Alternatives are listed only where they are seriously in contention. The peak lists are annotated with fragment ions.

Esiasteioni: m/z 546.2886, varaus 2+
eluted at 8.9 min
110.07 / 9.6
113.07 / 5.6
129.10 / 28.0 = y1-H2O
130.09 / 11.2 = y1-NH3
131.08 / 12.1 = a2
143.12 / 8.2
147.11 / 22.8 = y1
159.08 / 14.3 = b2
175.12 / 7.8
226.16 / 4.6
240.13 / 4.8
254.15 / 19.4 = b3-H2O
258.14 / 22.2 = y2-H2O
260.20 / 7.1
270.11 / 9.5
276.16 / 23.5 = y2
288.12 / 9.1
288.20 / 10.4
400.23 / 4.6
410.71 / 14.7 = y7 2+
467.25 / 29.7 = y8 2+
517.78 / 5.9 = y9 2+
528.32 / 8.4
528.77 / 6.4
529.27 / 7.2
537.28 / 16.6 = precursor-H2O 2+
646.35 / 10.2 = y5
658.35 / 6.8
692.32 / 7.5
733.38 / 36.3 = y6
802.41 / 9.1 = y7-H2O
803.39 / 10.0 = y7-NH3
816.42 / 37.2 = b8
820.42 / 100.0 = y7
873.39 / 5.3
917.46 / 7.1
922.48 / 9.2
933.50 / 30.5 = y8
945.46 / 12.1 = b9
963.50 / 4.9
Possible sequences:
#1 GTLSSVRDEK: 0.99
Modified residues: none
Formula: C44H78N14O18
Error: +0.7 ppm
Bond coverage: 7 of 9
Protein: Tryptophanase (Amuc_1995, B2UP35)
Residues: 395-404
Protein's organism: Akkermansia muciniphila
Residues the ladder does not order: V6-D8

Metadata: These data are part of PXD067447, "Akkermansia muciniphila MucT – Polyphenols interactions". The sample is from Akkermansia muciniphila ATCC BAA-835. Protease used: trypsin. Spectra from Orbitrap Exploris 480, fragmentation method HCD.